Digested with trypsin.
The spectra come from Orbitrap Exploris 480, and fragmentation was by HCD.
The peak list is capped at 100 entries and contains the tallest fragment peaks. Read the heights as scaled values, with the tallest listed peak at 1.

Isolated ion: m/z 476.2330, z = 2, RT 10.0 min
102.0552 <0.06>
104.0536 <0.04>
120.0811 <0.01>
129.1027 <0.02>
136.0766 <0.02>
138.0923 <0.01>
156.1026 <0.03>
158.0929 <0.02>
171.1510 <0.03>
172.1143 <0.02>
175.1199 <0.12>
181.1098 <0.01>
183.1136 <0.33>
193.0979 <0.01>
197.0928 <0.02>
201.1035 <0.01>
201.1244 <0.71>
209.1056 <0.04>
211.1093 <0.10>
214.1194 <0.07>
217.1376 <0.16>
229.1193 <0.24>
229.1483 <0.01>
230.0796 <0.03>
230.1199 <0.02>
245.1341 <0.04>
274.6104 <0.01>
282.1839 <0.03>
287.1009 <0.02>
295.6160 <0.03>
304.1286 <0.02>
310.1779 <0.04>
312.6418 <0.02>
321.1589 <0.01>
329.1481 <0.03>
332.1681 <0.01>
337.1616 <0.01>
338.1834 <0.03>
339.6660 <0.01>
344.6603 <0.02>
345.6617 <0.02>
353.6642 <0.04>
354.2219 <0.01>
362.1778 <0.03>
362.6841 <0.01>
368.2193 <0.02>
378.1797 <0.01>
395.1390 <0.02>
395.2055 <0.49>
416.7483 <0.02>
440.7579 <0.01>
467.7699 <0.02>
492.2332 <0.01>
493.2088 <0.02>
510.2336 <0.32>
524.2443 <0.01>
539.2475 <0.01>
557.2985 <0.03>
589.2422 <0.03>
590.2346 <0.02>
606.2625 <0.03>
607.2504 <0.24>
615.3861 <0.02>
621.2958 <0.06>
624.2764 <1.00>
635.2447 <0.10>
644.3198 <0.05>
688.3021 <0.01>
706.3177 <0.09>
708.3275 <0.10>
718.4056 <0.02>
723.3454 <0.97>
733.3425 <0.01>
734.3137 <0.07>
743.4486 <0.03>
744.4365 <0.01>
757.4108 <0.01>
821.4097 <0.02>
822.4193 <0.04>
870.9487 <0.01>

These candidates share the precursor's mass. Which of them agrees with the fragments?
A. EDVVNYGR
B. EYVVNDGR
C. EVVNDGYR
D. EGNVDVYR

Option C, EVVNDGYR. b and y ions matched: 3 for A, 2 for B, 10 for C and 3 for D.

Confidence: 99%
Peak annotations: [(624.2764, "y5"), (723.3454, "y6"), (201.1244, "a2"), (395.2055, "y3"), (510.2336, "y4"), (607.2504, "y5-17"), (229.1193, "b2"), (175.1199, "y1"), (211.1093, "b2-18"), (706.3177, "y6-17"), (214.1194, "int. VN"), (102.0552, "a1"), (822.4193, "y7"), (310.1779, "b3-18"), (353.6642, "y6-17^2+"), (329.1481, "int. VND"), (606.2625, "y5-18"), (362.1778, "y6^2+"), (230.0796, "int. ND"), (338.1834, "y2"), (158.0929, "y1-17"), (136.0766, "imm Y"), (493.2088, "y4-17"), (304.1286, "y5-17^2+"), (312.6418, "y5^2+"), (230.1199, "b2 M+1"), (287.1009, "int. NDG"), (378.1797, "y3-17"), (539.2475, "b5-18"), (321.1589, "y2-17")]